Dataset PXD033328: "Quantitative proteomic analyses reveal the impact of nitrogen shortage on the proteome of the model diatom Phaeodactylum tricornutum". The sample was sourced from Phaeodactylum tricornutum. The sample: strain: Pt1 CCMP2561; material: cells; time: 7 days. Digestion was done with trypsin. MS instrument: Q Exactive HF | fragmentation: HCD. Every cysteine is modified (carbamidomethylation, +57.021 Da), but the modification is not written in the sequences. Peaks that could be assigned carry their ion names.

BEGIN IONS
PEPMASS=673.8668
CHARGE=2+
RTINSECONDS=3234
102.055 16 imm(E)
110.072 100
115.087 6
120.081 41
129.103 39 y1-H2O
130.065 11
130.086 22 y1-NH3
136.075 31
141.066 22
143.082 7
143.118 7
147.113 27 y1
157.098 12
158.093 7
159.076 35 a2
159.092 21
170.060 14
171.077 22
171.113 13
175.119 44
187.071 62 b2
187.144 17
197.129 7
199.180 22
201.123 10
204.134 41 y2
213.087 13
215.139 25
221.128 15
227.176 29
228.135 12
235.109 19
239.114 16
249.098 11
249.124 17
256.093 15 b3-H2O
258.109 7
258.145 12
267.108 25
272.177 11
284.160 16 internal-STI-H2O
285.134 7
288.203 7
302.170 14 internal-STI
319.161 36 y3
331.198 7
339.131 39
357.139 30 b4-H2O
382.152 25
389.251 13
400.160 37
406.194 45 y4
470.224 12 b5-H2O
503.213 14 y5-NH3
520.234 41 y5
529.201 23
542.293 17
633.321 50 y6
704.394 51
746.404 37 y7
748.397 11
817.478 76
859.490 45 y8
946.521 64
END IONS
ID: GESTILILNSN(deam)GK
Match probability: 0.90
Could also be: none
Mods: deamidation on N11
Calculated monoisotopic mass: 1345.7089 Da
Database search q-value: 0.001
Residues whose order the peaks leave open: G1-E2, S3-I5